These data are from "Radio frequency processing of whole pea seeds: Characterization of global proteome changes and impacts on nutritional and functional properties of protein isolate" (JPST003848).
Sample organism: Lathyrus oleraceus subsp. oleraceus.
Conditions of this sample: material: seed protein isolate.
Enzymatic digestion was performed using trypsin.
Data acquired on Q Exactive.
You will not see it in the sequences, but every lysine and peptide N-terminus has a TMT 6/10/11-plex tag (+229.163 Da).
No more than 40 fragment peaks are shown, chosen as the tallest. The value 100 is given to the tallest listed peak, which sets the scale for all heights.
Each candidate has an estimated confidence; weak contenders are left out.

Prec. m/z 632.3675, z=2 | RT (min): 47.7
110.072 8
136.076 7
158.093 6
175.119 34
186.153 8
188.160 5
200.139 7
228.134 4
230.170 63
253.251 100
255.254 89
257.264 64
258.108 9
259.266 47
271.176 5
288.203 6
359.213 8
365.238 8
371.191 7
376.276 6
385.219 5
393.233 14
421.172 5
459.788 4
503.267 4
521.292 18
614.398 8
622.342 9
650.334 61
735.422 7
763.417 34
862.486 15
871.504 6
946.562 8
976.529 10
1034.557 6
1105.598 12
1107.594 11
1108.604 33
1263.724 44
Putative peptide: YQEIVNIR
Chance of being right: 99%
Modifications: only the fixed ones
Chemical formula: C54[13C]4H95N14[15N]O16
Theoretical neutral mass: 1262.7186 Da
Error: +1.5 ppm
Explained intensity: 46%
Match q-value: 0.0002
Order taken from the database: none
Peak annotations:
imm. Y	136.076
y1-NH3	158.093
y1	175.119
whole tag	230.170
y2-NH3	271.176
y2	288.203
a1	365.238
int(QEI)	371.191
y3-NH3	385.219
b1	393.233
b2	521.292
y5	614.398
a3	622.342
b3	650.334
a4	735.422
b4	763.417
b5	862.486
y7	871.504
b6	976.529
parent	1263.724